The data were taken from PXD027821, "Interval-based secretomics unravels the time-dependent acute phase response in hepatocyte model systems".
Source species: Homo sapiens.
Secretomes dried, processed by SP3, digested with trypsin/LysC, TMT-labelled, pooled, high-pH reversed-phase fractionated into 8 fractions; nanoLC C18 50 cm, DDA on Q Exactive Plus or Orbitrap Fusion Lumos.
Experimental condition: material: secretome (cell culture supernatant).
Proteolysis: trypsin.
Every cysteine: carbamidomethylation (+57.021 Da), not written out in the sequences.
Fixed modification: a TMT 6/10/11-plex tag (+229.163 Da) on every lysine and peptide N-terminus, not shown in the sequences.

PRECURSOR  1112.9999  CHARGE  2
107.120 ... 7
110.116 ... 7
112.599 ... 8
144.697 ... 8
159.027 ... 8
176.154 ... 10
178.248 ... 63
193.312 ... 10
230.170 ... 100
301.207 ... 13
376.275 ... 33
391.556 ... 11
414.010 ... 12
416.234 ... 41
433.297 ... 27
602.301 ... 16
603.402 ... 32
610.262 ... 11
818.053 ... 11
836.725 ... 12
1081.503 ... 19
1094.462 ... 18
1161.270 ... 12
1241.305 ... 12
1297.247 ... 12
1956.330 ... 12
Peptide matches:
1) ADGESCSASMM(ox)YQEGK 0.55
2) ADGESCSASM(ox)MYQEGK 0.35
The fragments leave the site open.
From protein: Antithrombin-III (SERPINC1, P01008)
Position in protein: 274-289
Organism: Homo sapiens
Precursor neutral mass: 2223.985 Da
Annotated peaks (first sequence):
- intact tag, 230.170
- b1, 301.207
- y1, 376.275
- b2, 416.234
- y2, 433.297
- b4, 602.301
- b9, 1094.462